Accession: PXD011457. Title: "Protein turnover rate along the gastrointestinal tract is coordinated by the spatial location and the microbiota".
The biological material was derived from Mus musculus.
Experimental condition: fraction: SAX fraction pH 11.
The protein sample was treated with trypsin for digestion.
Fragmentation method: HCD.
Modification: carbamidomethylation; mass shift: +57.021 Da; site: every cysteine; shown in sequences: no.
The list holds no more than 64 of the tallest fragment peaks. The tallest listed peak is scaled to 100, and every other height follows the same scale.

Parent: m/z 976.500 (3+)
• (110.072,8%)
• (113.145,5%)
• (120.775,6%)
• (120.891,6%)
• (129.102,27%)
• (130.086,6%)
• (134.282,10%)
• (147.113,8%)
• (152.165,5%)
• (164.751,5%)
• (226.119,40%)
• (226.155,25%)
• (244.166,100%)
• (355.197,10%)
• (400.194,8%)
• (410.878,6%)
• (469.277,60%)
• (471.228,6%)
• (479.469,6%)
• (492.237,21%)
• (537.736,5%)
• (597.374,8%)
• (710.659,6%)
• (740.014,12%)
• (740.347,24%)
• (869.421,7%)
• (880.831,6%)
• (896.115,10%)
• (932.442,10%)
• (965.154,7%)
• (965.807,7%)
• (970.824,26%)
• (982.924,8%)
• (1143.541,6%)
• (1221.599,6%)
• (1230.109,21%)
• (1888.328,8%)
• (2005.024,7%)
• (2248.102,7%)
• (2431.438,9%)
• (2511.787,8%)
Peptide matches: {"RNEAPGSRDLAETNNQHQQALKPQPK": 0.90}
Bond coverage: 7 of 25
Protein match: Golgi membrane protein 1 (Golm1, Q91XA2)
Protein positions: 181-206
Residues the ladder does not order: R1-E3, P5-D9, L10-L21, P23-Q24
Ions assigned:
244.166: y2
469.277: y4
226.119: internal PQ
129.102: y1-H2O
970.824: precursor-NH3(3+)
226.155: y2-H2O
1230.109: b22(2+)
492.237: b9(2+)
355.197: y3-NH3
147.113: y1
110.072: immonium H
400.194: b3
597.374: y5
1221.599: b22-NH3(2+)
130.086: y1-NH3
471.228: b4